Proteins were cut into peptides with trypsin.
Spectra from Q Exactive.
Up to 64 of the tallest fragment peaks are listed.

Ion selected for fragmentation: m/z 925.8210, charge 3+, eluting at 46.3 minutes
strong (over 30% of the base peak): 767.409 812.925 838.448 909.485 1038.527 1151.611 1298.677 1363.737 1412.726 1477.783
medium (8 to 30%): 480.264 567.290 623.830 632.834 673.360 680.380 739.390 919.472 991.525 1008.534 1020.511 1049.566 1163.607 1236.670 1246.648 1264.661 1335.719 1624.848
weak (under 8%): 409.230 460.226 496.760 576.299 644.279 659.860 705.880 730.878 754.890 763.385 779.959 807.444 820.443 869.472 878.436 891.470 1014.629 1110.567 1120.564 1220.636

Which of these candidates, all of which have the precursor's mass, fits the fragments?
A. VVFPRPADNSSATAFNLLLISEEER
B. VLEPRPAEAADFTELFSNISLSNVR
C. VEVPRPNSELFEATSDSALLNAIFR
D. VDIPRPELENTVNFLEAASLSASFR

Pick D, VDIPRPELENTVNFLEAASLSASFR.

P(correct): 99%
Peak assignments:
y3	409.230
y4	480.264
y5	567.290
y11^2	576.299
b11-H2O^2	623.830
b11^2	632.834
b12-H2O^2	673.360
y6	680.380
b13-NH3^2	730.878
b13^2	739.390
y7	767.409
b7	807.444
b14^2	812.925
y8-H2O	820.443
y8	838.448
b15^2	869.472
y9-H2O	891.470
y9	909.485
y17-H2O^2	919.472
y10-H2O	1020.511
y10	1038.527
b9	1049.566
y11	1151.611
b10	1163.607
a11	1236.670
b11-H2O	1246.648
b11	1264.661
y12	1298.677
b12	1363.737
y13	1412.726
b13	1477.783
b14	1624.848